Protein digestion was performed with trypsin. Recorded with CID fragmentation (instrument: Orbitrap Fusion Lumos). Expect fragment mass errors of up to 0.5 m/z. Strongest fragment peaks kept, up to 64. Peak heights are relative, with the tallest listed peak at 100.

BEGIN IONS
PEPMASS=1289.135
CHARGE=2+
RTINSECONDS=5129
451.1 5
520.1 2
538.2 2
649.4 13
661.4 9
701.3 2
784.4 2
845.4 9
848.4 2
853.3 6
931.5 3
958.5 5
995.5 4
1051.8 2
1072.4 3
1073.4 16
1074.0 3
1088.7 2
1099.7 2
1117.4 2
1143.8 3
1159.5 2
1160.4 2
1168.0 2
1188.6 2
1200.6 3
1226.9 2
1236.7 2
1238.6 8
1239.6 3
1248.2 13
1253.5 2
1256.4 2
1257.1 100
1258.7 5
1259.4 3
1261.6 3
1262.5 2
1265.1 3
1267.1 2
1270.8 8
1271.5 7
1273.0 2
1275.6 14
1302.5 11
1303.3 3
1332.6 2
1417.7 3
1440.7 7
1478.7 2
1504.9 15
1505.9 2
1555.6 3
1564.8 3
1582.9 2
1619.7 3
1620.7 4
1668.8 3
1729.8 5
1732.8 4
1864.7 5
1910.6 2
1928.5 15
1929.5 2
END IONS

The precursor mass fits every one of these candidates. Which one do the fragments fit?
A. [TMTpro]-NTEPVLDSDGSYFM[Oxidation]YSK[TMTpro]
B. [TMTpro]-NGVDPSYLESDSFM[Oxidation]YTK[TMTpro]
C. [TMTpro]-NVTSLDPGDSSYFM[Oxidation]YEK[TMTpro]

A - [TMTpro]-NTEPVLDSDGSYFM[Oxidation]YSK[TMTpro].

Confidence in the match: 0.99
Fragment annotation: y1+ 451.1 | b2+ 520.1 | y2+ 538.2 | b3+ 649.4 | y3+ 701.3 | b5+ 845.4 | y4+ 848.4 | b6+ 958.5 | y5+ 995.5 | b7+ 1073.4 | b9-NH3+ 1258.7 | b9+ 1275.6 | y8+ 1302.5 | y8+ M+1 1303.3 | b10+ 1332.6 | y9+ 1417.7 | y10+ 1504.9 | y10+ M+1 1505.9 | b12-H2O+ 1564.8 | y11+ 1619.7 | b13+ 1729.8 | y12+ 1732.8